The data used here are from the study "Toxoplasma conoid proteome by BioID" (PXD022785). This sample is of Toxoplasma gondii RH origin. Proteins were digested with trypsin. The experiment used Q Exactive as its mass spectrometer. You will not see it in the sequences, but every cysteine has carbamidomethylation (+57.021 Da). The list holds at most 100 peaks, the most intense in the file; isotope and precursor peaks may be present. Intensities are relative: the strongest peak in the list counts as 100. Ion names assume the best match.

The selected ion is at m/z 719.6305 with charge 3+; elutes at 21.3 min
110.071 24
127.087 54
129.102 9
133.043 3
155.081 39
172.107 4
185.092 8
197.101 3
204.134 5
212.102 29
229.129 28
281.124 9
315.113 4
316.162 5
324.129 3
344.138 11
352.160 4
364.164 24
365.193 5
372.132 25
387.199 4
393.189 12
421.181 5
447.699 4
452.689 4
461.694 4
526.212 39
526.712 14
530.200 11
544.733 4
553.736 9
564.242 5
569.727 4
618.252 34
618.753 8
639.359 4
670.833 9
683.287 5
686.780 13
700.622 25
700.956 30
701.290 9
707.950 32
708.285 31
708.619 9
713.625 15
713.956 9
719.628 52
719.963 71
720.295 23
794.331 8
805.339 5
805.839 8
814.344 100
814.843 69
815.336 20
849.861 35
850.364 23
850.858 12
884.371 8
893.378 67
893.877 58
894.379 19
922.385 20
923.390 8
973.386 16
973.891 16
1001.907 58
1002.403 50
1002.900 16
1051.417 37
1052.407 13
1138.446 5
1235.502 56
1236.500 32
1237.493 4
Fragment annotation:
y2: 204.134
y3: 364.164
y5: 564.242
y7: 794.331
y9: 1051.417
y9 2+: 526.212
y10: 1138.446
y10 2+: 569.727
y11: 1235.502
y11 2+: 618.252
y12 2+: 686.780
y15 2+: 814.344
y16 2+: 849.861
y17 2+: 893.378
y18 2+: 973.386
y19 2+: 1001.907
y20 3+: 700.622
b2: 155.081
b3: 212.102
b4: 372.132
b6: 530.200
b10: 922.385
b10 2+: 461.694
b12 2+: 553.736
y1-H2O: 129.102
y15-H2O 2+: 805.339
y17-H2O 2+: 884.371
b10-H2O 2+: 452.689
b12-H2O 2+: 544.733
a2: 127.087
a4: 344.138
a10: 894.379
prec-H2O 3+: 713.625
prec 3+: 719.628
internal PS: 185.092
internal PGC: 315.113
internal PASH: 393.189
Imm-H: 110.071
Imm-C(cam): 133.043
y9 2+ 13C: 526.712
y11 2+ 13C: 618.753
y20 3+ 13C: 700.956
y20 3+ 13C2: 701.290
prec-H2O 3+ 13C: 713.956
prec 3+ 13C: 719.963
prec 3+ 13C2: 720.295
y15-H2O 2+ 13C: 805.839
y15 2+ 13C: 814.843
y16 2+ 13C: 850.364
y17 2+ 13C: 893.877
b10 13C: 923.390
y18 2+ 13C: 973.891
y19 2+ 13C: 1002.403
y19 2+ 13C2: 1002.900
y11 13C: 1236.500
y11 13C2: 1237.493
Top candidate: GPGCSAPASHPSPCTEAECGK
Chance of being right: 0.99
PTMs: only the fixed ones
Elemental formula: C85H133N27O33S3
Calculated monoisotopic mass: 2155.8721 Da
Mass error: -1.1 ppm
Intensity explained: 87%
Precursor neutral mass: 2155.870 Da
Residues whose order the peaks leave open: P7-S9, P13-C14, T15-E16, A17-E18, G20-K21